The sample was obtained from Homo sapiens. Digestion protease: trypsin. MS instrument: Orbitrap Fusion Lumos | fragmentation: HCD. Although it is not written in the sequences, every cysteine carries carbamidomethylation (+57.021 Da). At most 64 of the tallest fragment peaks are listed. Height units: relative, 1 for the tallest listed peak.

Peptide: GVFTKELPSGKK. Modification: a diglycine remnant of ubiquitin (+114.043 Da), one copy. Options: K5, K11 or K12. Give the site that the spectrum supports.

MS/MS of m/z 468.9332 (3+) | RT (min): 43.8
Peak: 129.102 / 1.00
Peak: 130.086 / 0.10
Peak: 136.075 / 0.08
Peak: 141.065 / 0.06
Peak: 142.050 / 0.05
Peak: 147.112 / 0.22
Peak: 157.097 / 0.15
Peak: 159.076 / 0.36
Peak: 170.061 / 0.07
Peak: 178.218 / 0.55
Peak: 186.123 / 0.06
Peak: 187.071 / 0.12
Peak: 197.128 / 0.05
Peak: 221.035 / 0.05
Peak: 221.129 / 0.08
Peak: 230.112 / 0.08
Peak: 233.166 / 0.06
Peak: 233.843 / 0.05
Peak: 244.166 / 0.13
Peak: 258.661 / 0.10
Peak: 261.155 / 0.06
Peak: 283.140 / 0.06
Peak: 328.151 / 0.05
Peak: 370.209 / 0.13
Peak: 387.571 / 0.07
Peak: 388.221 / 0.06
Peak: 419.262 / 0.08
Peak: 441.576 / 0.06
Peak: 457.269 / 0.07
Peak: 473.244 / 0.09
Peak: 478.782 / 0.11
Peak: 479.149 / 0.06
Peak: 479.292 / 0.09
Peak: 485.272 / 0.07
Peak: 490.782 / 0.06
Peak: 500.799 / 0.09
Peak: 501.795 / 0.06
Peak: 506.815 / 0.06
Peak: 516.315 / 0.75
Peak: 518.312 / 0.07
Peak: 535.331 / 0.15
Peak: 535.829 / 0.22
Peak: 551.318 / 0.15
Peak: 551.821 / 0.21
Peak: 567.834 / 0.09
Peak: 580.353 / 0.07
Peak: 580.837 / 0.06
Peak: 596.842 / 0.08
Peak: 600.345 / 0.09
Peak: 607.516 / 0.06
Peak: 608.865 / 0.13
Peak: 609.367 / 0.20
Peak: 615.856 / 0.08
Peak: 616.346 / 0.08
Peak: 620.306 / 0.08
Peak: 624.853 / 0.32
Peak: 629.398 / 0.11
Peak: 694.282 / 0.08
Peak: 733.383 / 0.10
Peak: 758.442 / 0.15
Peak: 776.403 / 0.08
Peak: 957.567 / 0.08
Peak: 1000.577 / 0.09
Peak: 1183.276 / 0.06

Site = K5; peptide = GVFTK[GG]ELPSGKK. The ion evidence from y5 at 516.315, y6 at 629.398 and y7 at 758.442 matches a modified K5 and not a modification on K11. The fragment evidence, y1 at 147.112, y5 at 516.315 and y7 at 758.442, agrees with K5 but not with K12.

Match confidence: 0.99
Peak identities: [(129.10, "a2"), (130.09, "y1-NH3"), (147.11, "y1"), (157.10, "b2"), (186.12, "int(GK)"), (258.66, "y5++"), (370.21, "int(PSGK)"), (419.26, "y4"), (485.27, "int(K[GG]EL)"), (500.80, "y8++"), (516.32, "y5"), (551.32, "y9++"), (551.82, "y9++ isotope"), (616.35, "y10-NH3++"), (620.31, "int(FTK[GG]E)"), (624.85, "y10++"), (629.40, "y6"), (758.44, "y7"), (776.40, "b6"), (1000.58, "y8")]